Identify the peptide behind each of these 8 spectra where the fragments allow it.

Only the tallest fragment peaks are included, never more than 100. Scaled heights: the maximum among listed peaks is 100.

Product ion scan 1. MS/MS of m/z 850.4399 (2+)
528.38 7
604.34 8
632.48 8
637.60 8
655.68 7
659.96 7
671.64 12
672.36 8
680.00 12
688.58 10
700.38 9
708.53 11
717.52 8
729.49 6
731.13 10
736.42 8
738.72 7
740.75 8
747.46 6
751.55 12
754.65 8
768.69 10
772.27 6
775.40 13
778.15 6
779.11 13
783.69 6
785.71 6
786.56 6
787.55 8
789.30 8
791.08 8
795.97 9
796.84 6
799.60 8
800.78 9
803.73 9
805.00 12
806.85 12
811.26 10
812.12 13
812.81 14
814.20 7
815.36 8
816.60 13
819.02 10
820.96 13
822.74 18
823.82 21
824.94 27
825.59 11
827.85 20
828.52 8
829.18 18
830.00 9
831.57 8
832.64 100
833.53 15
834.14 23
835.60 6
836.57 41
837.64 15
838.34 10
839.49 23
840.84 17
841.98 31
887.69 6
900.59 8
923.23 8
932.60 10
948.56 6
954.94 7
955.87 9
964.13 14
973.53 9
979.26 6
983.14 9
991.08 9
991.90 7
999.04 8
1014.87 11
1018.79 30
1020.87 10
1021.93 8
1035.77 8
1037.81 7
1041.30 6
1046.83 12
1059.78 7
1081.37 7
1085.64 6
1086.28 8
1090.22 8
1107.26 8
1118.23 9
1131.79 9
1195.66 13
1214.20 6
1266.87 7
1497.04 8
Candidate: (+42.01)-SIFTYNGSALVAMVGK
Match confidence: good, 90%
Precursor mass error: +0.1 ppm | Intensity explained: 6%
Matched peaks:
- 604.34: y6+
- 717.52: y7+
- 729.49: y14++
- 825.59: b7+
- 932.60: y10+
- 1195.66: b11+
- 1266.87: b12+

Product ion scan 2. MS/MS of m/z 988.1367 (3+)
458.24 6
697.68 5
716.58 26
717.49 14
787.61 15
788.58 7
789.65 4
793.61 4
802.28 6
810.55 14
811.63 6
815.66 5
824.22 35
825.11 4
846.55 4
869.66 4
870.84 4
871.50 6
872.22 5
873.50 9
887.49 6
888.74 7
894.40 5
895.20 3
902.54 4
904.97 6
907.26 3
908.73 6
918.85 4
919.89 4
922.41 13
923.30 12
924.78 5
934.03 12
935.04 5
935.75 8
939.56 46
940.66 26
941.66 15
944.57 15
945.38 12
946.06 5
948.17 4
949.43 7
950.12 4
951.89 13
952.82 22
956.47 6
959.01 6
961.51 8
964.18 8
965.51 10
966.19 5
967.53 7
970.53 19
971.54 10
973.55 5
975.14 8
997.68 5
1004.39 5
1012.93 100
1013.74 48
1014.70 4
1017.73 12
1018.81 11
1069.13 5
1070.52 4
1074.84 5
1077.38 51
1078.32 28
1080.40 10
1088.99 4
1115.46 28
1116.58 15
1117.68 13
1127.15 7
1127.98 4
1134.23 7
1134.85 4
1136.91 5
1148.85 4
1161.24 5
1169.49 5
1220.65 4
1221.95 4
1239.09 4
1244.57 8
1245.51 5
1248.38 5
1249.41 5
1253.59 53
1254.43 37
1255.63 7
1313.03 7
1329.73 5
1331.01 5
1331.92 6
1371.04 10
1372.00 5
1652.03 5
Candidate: DNEVPAALEPGQADENPVVETAPDEVEK
Match confidence: firm, 99%
Precursor mass error: +5.2 ppm | Intensity explained: 38%
Matched peaks:
- 458.24: b4+
- 716.58: y6+
- 717.49: y6+ iso1
- 787.61: y7+
- 788.58: y7+ iso1
- 810.55: b8+
- 811.63: b8+ iso1
- 888.74: y8+
- 935.75: y17++
- 939.56: b9+
- 940.66: b9+ iso1
- 964.18: y18++
- 1012.93: y19++
- 1017.73: y9+
- 1077.38: y20++
- 1115.46: b22-H2O++
- 1253.59: y24++

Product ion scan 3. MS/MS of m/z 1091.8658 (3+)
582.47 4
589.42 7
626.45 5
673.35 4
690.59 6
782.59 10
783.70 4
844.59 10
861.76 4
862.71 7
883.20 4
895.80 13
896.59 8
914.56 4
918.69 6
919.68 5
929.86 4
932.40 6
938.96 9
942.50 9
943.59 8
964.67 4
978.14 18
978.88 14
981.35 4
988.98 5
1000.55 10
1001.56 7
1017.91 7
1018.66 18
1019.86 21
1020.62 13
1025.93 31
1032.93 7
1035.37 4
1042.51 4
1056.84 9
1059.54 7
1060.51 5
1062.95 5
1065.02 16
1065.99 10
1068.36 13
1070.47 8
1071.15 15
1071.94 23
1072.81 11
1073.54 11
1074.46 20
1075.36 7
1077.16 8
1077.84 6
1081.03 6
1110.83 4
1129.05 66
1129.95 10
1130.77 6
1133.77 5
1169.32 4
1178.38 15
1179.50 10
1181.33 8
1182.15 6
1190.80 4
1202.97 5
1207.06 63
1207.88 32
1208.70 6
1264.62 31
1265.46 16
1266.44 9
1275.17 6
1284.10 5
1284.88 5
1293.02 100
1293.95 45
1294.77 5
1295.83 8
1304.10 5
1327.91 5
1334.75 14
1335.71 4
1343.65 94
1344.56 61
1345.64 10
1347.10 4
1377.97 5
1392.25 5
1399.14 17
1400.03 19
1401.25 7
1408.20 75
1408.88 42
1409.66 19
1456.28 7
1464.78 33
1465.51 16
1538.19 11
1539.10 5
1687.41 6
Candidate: AQM(+15.99)IETGDGVDWATAEALAFATLLAEGNHVR
Match confidence: firm, 99%
Precursor mass error: -0.5 ppm | Intensity explained: 36%
Matched peaks:
- 673.35: b6-NH3+
- 942.50: y18++
- 978.14: y19++
- 1000.55: b10-H2O+
- 1001.56: b10-H2O+ iso1
- 1018.66: b10+
- 1025.93: y29+++
- 1068.36: y30+++
- 1071.15: y20++
- 1129.05: y21++
- 1178.38: y22++
- 1207.06: y23++
- 1264.62: y24++
- 1293.02: y25++
- 1343.65: y26++
- 1538.19: y29++

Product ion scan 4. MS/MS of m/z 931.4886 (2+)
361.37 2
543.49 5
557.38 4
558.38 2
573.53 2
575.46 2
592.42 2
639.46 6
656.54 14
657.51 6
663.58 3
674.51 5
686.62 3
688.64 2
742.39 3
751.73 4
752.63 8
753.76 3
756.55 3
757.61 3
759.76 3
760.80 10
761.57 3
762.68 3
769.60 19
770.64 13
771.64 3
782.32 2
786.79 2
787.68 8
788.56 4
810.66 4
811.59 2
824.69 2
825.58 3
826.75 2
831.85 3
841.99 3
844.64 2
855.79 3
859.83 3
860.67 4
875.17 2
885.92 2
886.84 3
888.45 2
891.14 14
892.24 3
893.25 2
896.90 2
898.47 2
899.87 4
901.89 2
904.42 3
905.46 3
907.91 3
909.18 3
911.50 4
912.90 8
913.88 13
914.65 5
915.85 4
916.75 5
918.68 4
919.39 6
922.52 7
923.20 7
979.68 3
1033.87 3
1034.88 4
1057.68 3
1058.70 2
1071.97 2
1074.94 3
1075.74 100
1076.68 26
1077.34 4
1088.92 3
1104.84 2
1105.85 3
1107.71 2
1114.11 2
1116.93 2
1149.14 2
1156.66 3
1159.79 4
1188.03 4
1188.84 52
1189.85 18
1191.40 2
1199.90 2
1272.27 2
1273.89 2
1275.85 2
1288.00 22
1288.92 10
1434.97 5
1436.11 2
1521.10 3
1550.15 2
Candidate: LTVNFVLPSEVAMNAEK
Match confidence: firm, 99%
Precursor mass error: -1.6 ppm | Intensity explained: 50%
Matched peaks:
- 592.42: y5+
- 656.54: b6-H2O+
- 663.58: y6+
- 674.51: b6+
- 759.76: a7+
- 762.68: y7+
- 769.60: b7-H2O+
- 787.68: b7+
- 788.56: b7+ iso1
- 1057.68: y10-H2O+
- 1075.74: y10+
- 1076.68: y10+ iso1
- 1188.84: y11+
- 1189.85: y11+ iso1
- 1199.90: b11+
- 1288.00: y12+
- 1288.92: y12+ iso1
- 1434.97: y13+
- 1436.11: y13+ iso1

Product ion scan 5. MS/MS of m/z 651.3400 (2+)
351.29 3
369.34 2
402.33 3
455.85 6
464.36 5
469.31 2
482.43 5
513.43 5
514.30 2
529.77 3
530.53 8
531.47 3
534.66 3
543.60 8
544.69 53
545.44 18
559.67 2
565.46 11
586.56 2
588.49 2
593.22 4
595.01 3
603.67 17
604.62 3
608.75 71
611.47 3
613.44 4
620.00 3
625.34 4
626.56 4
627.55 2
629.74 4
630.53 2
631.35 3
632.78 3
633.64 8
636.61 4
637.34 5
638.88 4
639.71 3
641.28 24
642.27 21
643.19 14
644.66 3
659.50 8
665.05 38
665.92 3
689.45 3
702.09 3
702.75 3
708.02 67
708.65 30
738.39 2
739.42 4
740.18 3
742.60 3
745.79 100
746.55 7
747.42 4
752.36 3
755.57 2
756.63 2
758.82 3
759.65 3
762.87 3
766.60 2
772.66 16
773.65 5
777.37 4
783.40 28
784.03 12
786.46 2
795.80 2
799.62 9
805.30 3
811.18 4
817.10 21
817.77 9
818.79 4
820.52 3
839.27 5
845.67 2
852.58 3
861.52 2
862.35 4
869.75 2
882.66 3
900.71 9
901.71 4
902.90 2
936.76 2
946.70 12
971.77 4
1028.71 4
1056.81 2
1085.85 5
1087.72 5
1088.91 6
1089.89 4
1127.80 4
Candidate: SENAQLEELLR
Match confidence: good, 90%
Precursor mass error: +2.4 ppm | Intensity explained: 9%
Matched peaks:
- 402.33: b4+
- 530.53: y4+
- 531.47: y4+ iso1
- 543.60: y9++
- 659.50: y5+
- 772.66: y6+
- 773.65: y6+ iso1
- 882.66: y7-H2O+
- 900.71: y7+
- 971.77: y8+
- 1085.85: y9+
- 1127.80: b10+

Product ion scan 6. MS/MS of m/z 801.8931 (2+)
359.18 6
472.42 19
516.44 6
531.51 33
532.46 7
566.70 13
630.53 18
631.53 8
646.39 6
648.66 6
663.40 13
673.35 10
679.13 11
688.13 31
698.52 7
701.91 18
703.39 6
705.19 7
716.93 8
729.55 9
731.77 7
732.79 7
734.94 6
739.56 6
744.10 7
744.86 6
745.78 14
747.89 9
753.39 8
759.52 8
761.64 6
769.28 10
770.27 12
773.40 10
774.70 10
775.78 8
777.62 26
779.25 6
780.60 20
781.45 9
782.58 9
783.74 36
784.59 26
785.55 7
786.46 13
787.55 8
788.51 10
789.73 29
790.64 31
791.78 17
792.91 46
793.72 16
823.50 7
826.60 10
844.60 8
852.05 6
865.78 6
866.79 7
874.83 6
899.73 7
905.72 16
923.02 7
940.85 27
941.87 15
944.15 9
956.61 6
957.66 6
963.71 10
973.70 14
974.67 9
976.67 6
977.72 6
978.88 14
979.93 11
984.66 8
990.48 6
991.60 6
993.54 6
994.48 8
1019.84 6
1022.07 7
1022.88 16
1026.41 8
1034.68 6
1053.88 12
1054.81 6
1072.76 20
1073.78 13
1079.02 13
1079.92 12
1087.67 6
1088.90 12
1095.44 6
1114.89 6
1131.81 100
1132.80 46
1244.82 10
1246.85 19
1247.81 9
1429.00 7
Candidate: LDQDPEQFVGDLAR
Match confidence: firm, 99%
Precursor mass error: +1.9 ppm | Intensity explained: 40%
Matched peaks:
- 472.42: b4+
- 531.51: y5+
- 532.46: y5+ iso1
- 566.70: y10++
- 630.53: y6+
- 631.53: y6+ iso1
- 688.13: y12++
- 698.52: b6+
- 745.78: y13++
- 777.62: y7+
- 792.91: parent-H2O++
- 826.60: b7+
- 905.72: y8+
- 956.61: b8-NH3+
- 973.70: b8+
- 974.67: b8+ iso1
- 1034.68: y9+
- 1072.76: b9+
- 1073.78: b9+ iso1
- 1131.81: y10+
- 1132.80: y10+ iso1
- 1244.82: b11+
- 1246.85: y11+
- 1247.81: y11+ iso1
- 1429.00: b13+

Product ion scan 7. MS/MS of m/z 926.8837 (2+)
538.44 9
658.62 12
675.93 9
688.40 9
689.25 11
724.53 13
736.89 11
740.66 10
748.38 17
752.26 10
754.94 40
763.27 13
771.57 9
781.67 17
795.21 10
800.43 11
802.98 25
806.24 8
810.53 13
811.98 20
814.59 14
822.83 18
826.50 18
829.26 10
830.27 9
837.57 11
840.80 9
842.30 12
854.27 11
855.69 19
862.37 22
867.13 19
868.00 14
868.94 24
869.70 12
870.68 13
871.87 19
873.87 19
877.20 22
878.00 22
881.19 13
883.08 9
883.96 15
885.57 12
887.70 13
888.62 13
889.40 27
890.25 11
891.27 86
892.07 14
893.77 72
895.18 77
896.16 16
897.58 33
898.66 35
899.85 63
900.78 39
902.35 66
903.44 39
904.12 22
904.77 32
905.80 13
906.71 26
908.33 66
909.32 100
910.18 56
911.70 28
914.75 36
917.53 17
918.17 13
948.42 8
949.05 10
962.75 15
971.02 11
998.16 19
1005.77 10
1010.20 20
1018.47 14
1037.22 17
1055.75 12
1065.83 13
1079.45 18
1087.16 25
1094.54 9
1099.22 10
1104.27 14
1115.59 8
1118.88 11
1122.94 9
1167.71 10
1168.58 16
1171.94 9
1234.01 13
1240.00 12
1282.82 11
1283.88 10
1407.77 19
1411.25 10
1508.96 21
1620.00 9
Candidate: MVNPEDTAM(+15.99)DEGTPDSK
Match confidence: good, 90%
Precursor mass error: +1.4 ppm | Intensity explained: 4%
Matched peaks:
- 754.94: y14++
- 811.98: y15++
- 918.17: parent-H2O++

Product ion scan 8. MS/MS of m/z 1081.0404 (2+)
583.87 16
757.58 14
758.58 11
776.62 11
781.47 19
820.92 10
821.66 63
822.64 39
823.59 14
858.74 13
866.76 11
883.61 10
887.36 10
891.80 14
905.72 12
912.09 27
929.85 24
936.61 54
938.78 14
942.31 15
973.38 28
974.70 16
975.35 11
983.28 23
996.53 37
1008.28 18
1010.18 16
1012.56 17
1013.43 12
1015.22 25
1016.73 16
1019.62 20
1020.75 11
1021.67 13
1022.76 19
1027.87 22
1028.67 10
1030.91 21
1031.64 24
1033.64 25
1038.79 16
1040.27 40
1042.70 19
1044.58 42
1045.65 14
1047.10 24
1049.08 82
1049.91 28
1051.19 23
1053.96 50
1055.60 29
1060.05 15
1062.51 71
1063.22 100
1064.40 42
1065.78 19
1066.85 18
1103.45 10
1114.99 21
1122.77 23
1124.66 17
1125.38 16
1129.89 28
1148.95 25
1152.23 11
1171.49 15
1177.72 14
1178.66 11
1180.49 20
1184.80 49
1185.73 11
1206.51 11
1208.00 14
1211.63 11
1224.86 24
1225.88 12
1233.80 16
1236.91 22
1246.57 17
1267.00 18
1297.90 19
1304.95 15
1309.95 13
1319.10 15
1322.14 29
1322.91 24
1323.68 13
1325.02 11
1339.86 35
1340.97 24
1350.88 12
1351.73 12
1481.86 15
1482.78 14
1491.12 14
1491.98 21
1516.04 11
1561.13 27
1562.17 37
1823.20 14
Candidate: LGPAPDEALISTIM(+15.99)EMGFPR
Match confidence: fair, 65%
Alternatives: LGPAPDEALISTIMEM(+15.99)GFPR (speculative, 20%)
Too few site-determining ions to place the modification firmly.
Matched peaks (best match):
- 883.61: y7+
- 912.09: y16++
- 996.53: y8+
- 1184.80: y10+
- 1185.73: y10+ iso1
- 1481.86: y13+
- 1482.78: y13+ iso1

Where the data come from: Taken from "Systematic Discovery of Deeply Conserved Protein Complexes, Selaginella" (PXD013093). This sample is of Selaginella moellendorffii origin. Enzyme: trypsin. Which instrument? Orbitrap Fusion Lumos. Fragment m/z values are accurate only to about 0.5.